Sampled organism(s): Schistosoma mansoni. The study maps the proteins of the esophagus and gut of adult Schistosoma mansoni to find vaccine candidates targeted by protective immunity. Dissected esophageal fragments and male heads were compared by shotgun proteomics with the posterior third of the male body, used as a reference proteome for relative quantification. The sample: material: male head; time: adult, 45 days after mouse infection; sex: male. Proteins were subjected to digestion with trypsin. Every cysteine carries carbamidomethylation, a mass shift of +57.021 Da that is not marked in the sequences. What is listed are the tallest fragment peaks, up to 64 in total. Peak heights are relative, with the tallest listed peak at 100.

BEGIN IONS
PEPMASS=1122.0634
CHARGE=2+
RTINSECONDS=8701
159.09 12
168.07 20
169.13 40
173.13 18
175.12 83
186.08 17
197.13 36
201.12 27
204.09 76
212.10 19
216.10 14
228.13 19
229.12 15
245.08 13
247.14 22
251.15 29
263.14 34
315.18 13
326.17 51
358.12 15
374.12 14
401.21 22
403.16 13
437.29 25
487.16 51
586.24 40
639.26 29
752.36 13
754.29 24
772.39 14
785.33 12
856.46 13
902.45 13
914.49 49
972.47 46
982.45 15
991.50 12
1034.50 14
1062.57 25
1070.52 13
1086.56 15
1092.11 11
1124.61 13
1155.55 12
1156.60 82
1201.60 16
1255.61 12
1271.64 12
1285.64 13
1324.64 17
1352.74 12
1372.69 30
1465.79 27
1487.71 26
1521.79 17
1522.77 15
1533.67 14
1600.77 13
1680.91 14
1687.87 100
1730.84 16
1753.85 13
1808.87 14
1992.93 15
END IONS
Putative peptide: VFAPVELDSEALAETAAQPER (secure, 99%)
Molecular formula: C98H155N25O35 | Error: +0.2 ppm | Share of listed intensity explained: 27% | Precursor neutral mass: 2242.112 Da
Identified fragments: y1 175.12 | y3 401.21 | y7 772.39 | y9 972.47 | y11 1156.60 | y12 1285.64 | y13 1372.69 | y14 1487.71 | y15 1600.77 | b2 247.14 | b12 1271.64 | internal PVE 326.17